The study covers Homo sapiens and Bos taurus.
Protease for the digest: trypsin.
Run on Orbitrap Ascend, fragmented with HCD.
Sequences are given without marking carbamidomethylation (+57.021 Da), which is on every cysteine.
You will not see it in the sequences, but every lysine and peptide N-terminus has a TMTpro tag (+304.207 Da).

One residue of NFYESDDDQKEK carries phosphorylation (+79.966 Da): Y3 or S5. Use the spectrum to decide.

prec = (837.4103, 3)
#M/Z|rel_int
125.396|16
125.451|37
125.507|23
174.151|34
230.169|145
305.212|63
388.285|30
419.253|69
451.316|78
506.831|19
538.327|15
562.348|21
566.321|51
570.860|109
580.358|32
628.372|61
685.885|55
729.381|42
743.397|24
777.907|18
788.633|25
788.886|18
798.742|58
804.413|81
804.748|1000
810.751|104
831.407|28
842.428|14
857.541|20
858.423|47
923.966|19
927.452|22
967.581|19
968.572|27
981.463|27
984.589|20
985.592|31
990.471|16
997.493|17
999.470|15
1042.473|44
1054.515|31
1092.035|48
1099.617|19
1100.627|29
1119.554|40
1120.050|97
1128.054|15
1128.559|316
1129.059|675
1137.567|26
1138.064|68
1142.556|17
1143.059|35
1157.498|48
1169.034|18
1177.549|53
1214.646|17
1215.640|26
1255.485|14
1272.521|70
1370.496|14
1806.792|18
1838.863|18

S5 fits b3+ at 729.381 and b4+ at 858.423; the alternative, Y3, fails to. Site: S5. Peptide: NFYES(+79.97)DDDQKEK.

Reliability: 99%
Matched peaks:
mz,ion
451.32,y1+
580.36,y2+
506.83,y3++
570.86,y4++
628.37,y5++
685.89,y6++
743.40,y7++
419.25,b1+
566.32,b2+
729.38,b3+
858.42,b4+
1370.50,b8+
562.35,y2-H2O+
777.91,y8-H3PO4++
842.43,y9-H3PO4++
923.97,y10-H3PO4++
997.49,y11-H3PO4++
927.45,b5-H3PO4+
1042.47,b6-H3PO4+
1157.50,b7-H3PO4+
1272.52,b8-H3PO4+
981.46,b11-H3PO4++
538.33,a2+
804.75,prec-H3PO4+++
831.41,prec-H2O+++
305.21,whole tag